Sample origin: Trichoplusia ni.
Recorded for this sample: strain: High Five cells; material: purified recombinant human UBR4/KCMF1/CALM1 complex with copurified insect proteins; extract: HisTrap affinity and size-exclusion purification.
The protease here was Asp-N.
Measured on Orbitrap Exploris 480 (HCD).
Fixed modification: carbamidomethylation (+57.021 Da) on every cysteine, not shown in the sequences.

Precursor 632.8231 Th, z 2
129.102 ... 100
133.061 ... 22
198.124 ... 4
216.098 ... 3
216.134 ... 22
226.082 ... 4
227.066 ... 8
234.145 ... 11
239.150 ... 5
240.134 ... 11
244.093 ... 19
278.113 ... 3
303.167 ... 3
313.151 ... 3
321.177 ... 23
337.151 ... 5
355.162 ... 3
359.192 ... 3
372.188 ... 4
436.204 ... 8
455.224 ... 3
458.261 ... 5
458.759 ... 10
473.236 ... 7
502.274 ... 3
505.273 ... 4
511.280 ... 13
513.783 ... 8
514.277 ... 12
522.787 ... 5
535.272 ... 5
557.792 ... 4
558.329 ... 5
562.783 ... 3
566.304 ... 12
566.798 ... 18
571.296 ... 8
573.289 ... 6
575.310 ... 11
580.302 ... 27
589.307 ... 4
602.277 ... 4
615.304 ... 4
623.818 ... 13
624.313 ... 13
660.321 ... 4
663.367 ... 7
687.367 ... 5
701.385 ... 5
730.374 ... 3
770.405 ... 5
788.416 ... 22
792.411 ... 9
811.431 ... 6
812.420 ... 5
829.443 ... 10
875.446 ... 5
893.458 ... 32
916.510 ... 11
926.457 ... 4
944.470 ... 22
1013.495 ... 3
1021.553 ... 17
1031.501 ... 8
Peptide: DQKTEKVDSKS, probability 99%
Modified residues: none
Chemical formula: C51H89N15O22
Theoretical neutral mass: 1263.6307 Da
Precursor error: +0.8 ppm
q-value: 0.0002
Protein's organism: Trichoplusia ni
Labelled peaks: a2 216.098, y2-H2O 216.134, b2-H2O 226.082, b2-NH3 227.066, y2 234.145, b2 244.093, y3-H2O 303.167, y3 321.177, b3-NH3 355.162, internal KTE 359.192, b3 372.188, y4 436.204, b4-H2O 455.224, internal TEKV 458.261, b4 473.236, y9-H2O 2+ 502.274, y9 2+ 511.280, y5 535.272, y10-H2O 2+ 566.304, y10-NH3 2+ 566.798, b10-H2O 2+ 571.296, y10 2+ 575.310, b10 2+ 580.302, b5 602.277, p-H2O 2+ 623.818, p-NH3 2+ 624.313, y6 663.367, b6 730.374, y7 792.411, b7-H2O 811.431, b7-NH3 812.420, b7 829.443, y8-H2O 875.446, y8 893.458, b8-H2O 926.457, b8 944.470, b9-H2O 1013.495, y9 1021.553, b9 1031.501